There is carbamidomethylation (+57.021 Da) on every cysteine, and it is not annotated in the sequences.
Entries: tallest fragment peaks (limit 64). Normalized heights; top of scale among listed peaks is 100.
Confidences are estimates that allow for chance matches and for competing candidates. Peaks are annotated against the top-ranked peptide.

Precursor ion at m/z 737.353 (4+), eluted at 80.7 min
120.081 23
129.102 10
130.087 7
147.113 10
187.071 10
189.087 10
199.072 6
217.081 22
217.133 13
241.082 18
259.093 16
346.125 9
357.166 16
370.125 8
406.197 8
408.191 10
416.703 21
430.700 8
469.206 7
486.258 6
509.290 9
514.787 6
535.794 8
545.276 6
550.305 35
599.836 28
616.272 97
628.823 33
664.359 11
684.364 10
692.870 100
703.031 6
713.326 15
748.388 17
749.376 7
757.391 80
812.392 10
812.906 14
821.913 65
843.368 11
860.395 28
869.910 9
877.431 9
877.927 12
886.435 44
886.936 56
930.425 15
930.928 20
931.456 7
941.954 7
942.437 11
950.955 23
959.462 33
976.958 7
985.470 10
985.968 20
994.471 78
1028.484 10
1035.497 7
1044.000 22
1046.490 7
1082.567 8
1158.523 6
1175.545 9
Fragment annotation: 120.081 (F immonium), 129.102 (y1-H2O), 130.087 (y1-NH3), 147.113 (y1), 187.071 (internal EG), 189.087 (internal SE-CO), 199.072 (internal SE-H2O), 217.081 (internal SE), 217.133 (a2), 241.082 (internal EE-H2O), 259.093 (internal EE), 346.125 (internal SEE), 469.206 (internal PEQN), 514.787 (y8++), 550.305 (y9++), 599.836 (y10++), 616.272 (b5), 664.359 (y11++), 684.364 (y12-NH3++), 692.870 (y12++), 713.326 (b6), 748.388 (y13-H2O++), 757.391 (y13++), 812.906 (y14-H2O++), 821.913 (y14++), 843.368 (b7-NH3), 860.395 (b7), 877.431 (y15-H2O++), 877.927 (y15-NH3++), 886.435 (y15++), 886.936 (y15++ iso1), 941.954 (y16-H2O++), 942.437 (b8-NH3), 950.955 (y16++), 959.462 (b8), 985.470 (y17-H2O++), 985.968 (y17-NH3++), 994.471 (y17++), 1028.484 (b9-H2O), 1035.497 (y18-NH3++), 1044.000 (y18++), 1046.490 (b9), 1082.567 (y9-NH3), 1175.545 (b10)
Proposed peptides:
1) FPEQNPFVSEEEEGEVASVGYRYRK | moderate, 80%
2) PFEQNPFVSEEEEGEVASVGYRYRK | very weak, 20%
These differ by one swap of neighbours.
Measured neutral mass: 2945.383 Da

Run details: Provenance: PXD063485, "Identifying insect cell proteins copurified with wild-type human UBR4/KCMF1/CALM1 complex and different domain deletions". The specimen is from Trichoplusia ni. Conditions of this sample: strain: High Five cells; material: purified recombinant human UBR4/KCMF1/CALM1 complex with copurified insect proteins; extract: HisTrap affinity and size-exclusion purification. The enzyme used for digestion was trypsin. MS/MS on Orbitrap Exploris 480, fragmentation by HCD.